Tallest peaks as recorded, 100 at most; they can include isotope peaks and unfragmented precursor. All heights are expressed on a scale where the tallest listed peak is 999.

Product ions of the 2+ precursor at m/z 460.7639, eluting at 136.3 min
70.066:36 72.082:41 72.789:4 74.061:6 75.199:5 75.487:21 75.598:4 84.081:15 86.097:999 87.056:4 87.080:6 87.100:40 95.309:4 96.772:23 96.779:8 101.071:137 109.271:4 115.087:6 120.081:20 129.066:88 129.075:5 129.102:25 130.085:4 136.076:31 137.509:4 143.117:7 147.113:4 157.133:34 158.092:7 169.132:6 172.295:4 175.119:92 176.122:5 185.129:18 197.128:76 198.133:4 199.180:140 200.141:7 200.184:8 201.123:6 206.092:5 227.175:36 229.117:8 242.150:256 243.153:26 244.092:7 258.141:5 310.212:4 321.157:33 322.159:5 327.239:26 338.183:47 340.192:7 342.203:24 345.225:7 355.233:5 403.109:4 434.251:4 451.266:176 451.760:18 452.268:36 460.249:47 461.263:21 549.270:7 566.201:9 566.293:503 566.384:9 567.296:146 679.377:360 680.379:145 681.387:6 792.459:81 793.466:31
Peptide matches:
1. AIGLDIYR (0.50)
2. AIGLDLYR (0.50)
Peak annotations for the leading candidate:
mz,ion
86.097,L/I immonium
87.100,L/I immonium isotope
136.076,Y immonium
157.133,a(2)
158.092,y(1)-NH3
175.119,y(1)
176.122,y(1) isotope
185.129,b(2)
201.123,LD-CO internal
229.117,LD internal
242.150,b(3)
243.153,b(3) isotope
321.157,y(2)-NH3
322.159,y(2)-NH3 isotope
327.239,a(4)
338.183,y(2)
340.192,y(5)++
342.203,LDI internal
355.233,b(4)
451.266,y(3)
451.760,prec-H2O++
452.268,y(3) isotope
549.270,y(4)-NH3
566.293,y(4)
567.296,y(4) isotope
679.377,y(5)
680.379,y(5) isotope
681.387,y(5) 2nd isotope

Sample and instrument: Experimental condition: organism: Synechococcus; treatment: cyanophage infection. Proteolytic enzyme: trypsin. Instrument: Q Exactive, HCD.